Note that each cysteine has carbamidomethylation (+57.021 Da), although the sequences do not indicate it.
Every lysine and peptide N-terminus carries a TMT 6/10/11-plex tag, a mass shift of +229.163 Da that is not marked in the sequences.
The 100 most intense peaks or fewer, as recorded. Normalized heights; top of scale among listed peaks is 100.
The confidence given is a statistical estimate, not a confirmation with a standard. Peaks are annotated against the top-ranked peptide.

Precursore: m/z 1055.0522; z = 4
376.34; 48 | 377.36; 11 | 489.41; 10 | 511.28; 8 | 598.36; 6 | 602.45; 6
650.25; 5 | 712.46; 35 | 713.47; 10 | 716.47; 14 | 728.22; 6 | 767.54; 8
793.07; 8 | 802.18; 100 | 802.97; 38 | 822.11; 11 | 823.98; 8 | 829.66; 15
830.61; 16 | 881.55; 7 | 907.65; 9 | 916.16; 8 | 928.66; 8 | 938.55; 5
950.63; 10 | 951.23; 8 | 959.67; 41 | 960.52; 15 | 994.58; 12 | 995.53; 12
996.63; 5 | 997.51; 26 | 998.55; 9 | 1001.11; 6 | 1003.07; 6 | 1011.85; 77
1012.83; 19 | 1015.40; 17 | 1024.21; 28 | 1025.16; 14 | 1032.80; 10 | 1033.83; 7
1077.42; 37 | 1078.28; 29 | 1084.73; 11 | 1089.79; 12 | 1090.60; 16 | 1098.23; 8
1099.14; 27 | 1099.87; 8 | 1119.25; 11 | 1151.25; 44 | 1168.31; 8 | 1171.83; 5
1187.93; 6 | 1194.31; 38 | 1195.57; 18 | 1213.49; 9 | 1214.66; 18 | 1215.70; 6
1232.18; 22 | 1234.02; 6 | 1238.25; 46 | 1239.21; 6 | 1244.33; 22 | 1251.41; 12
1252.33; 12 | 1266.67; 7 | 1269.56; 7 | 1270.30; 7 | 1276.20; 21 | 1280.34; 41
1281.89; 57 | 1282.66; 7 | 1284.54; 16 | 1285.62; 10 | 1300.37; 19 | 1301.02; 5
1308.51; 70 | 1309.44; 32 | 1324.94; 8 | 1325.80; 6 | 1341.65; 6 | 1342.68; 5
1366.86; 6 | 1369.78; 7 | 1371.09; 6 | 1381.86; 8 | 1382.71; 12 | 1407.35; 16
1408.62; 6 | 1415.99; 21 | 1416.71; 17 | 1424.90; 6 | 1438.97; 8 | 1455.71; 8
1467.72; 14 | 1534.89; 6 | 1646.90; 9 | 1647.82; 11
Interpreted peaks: {"376.34": "y1 +K", "489.41": "y2 +I", "602.45": "y3 +L", "716.47": "y4 +N", "829.66": "y5 +L", "928.66": "y6 +V", "1369.78": "y10", "1011.85": "y17^2", "1077.42": "y18^2 +M", "1194.31": "y20^2 +SF", "1251.41": "y21^2 +N", "1308.51": "y23^2 +GG", "1381.86": "y24^2 +F", "1438.97": "y25^2 +N", "1467.72": "y26^2 +G", "511.28": "b3 +API", "598.36": "b4 +S", "712.46": "b5 +N", "997.51": "b8 +PGM", "1084.73": "b9 +S", "1213.49": "b10 +E", "1284.54": "b11 +A", "1341.65": "b12 +G", "1455.71": "b13 +N", "802.18": "b14^2 +F", "830.61": "b15^2 +G", "959.67": "b18^2 +GNS", "1324.94": "b25^2", "1424.90": "b27^2 +TV", "1195.57": "b10-18", "1266.67": "b11-18", "950.63": "b18-18^2", "1024.21": "b19-18^2", "1089.79": "b20-18^2", "1415.99": "b27-18^2", "377.36": "y1 iso1", "713.47": "b5 iso1", "998.55": "b8 iso1", "1285.62": "b11 iso1", "1342.68": "b12 iso1"}
Match: APISNPGMSEAGNFGGNSFMPANGLTVAQNQVLNLIK
Probability correct: 99%
Mods: only the fixed ones | Elemental formula: C179[13C]8H300N48[15N]2O56S2 | Calculated monoisotopic mass: 4216.1815 Da | Precursor error: -0.4 ppm | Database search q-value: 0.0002 | Organism: Homo sapiens | Measured neutral mass: 4216.180 Da

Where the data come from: The sample derives from Homo sapiens. Sample conditions: fraction: 2. enzyme=trypsin. Acquisition details: instrument Orbitrap Fusion Lumos, fragmentation CID. Low-resolution MS/MS; allow 0.5 m/z on fragment masses.